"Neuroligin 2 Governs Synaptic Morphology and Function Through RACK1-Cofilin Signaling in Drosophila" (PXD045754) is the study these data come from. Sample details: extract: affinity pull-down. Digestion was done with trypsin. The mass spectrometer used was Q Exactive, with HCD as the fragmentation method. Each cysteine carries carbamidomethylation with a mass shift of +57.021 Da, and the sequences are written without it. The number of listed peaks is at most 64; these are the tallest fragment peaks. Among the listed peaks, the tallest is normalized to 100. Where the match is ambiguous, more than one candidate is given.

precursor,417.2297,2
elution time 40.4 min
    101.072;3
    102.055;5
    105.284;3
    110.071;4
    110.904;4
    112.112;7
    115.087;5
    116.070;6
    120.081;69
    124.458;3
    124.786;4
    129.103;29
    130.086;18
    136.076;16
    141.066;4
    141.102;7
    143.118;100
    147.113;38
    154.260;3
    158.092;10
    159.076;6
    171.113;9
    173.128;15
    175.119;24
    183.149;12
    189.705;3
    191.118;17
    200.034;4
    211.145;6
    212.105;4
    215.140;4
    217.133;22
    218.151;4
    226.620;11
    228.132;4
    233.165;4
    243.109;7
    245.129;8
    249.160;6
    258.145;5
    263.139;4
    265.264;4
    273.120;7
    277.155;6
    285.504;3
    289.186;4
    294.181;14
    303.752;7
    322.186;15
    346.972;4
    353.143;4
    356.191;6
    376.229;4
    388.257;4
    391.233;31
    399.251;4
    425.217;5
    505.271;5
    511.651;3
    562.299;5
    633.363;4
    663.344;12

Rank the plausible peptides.
1. GLTGNPFK	confident, 99%

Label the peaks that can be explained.
imm F at 120.08; y(1)-H2O at 129.10; y(1)-NH3 at 130.09; internal TG-H2O at 141.07; a(2) at 143.12; y(1) at 147.11; internal TG at 159.08; b(2) at 171.11; internal LT at 215.14; internal PF-CO at 217.13; internal PF at 245.13; internal TGN at 273.12; y(2)-NH3 at 277.16; y(2) at 294.18; y(3) at 391.23; b(5)-H2O at 425.22; y(4) at 505.27; y(5) at 562.30; y(6) at 663.34

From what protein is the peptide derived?
Dumpy, isoform Q (dpy, M9PB30), residues 8761 to 8768.